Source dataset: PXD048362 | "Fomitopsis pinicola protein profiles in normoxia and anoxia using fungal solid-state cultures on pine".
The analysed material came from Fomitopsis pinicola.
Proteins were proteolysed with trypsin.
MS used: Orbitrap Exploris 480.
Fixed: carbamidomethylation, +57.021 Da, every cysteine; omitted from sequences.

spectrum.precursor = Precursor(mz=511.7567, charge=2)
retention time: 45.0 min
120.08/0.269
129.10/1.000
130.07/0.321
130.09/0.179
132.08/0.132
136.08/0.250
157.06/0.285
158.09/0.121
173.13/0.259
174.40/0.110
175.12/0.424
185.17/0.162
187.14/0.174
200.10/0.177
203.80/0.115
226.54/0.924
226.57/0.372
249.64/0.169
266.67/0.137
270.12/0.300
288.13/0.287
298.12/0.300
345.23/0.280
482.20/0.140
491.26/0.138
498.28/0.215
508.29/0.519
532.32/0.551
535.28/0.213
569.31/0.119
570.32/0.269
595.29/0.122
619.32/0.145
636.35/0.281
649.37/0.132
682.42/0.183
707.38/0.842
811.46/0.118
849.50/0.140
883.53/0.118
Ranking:
1) EWAQYGIR | very strong, 99%
Elemental formula: C47H67N13O13
Calculated monoisotopic mass: 1021.4981 Da
Intensity explained: 33%
Measured neutral mass: 1021.499 Da
Order not fixed by the main ion series: E1-W2, G6-I7
Peaks accounted for:
imm Y: 136.08
y1-17: 158.09
y1: 175.12
a2: 288.13
b2-18: 298.12
y3: 345.23
y4-17: 491.26
y4: 508.29
y5-17: 619.32
y5: 636.35
y6: 707.38